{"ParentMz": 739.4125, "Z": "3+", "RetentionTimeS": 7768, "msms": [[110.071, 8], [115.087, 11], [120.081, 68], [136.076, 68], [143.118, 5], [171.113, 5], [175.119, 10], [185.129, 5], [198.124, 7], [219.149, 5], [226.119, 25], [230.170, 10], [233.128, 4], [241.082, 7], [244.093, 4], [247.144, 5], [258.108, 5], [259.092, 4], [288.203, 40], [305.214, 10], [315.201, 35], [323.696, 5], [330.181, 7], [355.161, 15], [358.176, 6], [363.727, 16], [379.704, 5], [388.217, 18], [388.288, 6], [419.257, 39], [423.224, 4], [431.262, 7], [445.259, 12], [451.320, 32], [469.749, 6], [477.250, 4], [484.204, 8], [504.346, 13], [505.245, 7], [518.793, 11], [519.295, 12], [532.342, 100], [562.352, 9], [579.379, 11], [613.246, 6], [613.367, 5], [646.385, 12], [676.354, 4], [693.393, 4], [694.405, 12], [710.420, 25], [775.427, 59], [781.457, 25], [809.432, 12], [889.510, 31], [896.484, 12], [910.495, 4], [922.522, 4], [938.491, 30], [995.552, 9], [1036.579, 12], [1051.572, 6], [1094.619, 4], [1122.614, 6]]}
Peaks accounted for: 136.08: Imm-Y, 143.12: AV-CO internal, 171.11: AV internal, 175.12: y1, 185.13: LA internal, 244.09: NE internal, 288.20: y2, 305.21: intact tag, 419.26: b1, 423.22: PPLD internal, 504.35: a2, 532.34: b2, 613.37: y5, 646.39: b3, 693.39: y6-NH3, 710.42: y6, 775.43: b4, 781.46: y7, 896.48: y8, 910.50: a5, 938.49: b5, 995.55: y9, 1051.57: b6, 1094.62: y10, 1122.61: b7
Call: [+304.2071]-NINEYLAVVDAPPLDLR
Chance of being right: 0.99
PTMs: a TMTpro tag on the N-terminus; Mass error: -0.7 ppm; Explained intensity: 52%; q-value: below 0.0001; From protein: FAD-dependent oxidoreductase domain-containing protein 1 (FOXRED1, Q96CU9); Taxon: Homo sapiens
Probable co-eluting peptide: [+304.2071]-NIPPYFVALVPQEEELDDQK[+304.2071] [z=4] - 451.32: y1, 579.38: y2, 694.41: y3, 809.43: y4, 889.51: b5, 922.52: y5, 1036.58: b6

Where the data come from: The sample was taken from Homo sapiens. Digestion protease: trypsin. Spectra were recorded on Orbitrap Exploris 480 using HCD fragmentation.